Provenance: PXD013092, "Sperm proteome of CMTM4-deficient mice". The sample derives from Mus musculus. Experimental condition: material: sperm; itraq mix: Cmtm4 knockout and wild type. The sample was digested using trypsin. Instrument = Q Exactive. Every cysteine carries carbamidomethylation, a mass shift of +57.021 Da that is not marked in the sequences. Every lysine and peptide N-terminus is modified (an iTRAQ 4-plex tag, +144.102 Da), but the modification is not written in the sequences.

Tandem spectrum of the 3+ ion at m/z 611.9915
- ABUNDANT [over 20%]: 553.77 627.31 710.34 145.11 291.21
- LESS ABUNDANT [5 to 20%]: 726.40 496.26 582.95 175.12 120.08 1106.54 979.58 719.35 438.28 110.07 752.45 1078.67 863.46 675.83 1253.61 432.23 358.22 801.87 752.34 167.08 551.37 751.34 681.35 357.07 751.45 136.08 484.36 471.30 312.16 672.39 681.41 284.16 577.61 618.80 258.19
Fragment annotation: no assignments
ID: unknown
Precursor neutral mass: 1832.953 Da